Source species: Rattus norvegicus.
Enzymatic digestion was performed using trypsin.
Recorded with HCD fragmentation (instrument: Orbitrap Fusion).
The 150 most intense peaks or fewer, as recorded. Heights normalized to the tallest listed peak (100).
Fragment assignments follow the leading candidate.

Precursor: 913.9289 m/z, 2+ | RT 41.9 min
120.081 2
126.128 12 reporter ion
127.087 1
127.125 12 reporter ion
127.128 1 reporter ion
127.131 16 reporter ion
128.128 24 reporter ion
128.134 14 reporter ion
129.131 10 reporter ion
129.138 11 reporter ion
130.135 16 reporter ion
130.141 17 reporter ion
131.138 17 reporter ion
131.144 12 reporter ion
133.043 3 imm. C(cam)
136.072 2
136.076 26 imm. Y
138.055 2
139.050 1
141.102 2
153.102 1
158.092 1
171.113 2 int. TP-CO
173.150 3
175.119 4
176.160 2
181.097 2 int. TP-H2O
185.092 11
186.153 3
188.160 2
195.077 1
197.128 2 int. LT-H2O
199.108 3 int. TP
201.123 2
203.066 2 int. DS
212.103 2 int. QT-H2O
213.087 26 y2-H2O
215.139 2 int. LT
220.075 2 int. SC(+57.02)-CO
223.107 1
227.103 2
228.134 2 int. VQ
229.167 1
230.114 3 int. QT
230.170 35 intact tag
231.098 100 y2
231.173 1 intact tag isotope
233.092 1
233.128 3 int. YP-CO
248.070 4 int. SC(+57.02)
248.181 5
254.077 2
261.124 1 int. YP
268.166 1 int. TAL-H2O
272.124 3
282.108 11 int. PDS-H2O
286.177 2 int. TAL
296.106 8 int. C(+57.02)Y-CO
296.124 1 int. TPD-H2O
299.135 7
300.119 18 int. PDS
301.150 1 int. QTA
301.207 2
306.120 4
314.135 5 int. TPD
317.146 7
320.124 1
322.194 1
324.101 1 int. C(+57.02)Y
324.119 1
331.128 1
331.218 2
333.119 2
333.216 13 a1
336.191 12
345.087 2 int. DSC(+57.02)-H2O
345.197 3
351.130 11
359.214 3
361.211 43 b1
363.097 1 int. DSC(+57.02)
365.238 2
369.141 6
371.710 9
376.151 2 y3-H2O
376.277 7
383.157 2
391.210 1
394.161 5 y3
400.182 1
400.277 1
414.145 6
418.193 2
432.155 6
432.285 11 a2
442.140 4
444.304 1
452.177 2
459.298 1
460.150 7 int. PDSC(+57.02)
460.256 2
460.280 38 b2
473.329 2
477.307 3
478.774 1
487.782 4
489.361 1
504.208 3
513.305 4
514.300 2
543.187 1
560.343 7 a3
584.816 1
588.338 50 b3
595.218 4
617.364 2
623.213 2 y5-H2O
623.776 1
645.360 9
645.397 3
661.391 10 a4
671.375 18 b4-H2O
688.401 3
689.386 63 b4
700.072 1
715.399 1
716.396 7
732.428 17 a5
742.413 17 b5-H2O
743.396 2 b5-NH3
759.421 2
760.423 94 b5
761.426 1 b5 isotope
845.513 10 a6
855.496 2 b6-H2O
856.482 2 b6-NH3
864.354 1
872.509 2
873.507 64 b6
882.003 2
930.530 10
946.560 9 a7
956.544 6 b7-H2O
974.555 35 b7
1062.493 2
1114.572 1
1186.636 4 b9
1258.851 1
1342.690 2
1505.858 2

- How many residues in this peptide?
  The peptide has 14 residues.

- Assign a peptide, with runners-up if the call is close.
  (+229.16)-MVQTALTPDSC(+57.02)YPD
Match confidence: firm

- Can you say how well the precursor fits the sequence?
  Using the theoretical m/z of 913.9287, one obtains an error of +0.2 ppm.

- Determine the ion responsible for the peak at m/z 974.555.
  Assignment for m/z 974.555: b7, i.e. the first 7 residues (MVQTALT), charge 1+.

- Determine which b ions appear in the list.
  b1, b2, b3, b4, b5, b6, b7 and b9.

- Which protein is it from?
  Joining chain of multimeric IgA and IgM (Jchain, G3V6G1), residues 146 to 159.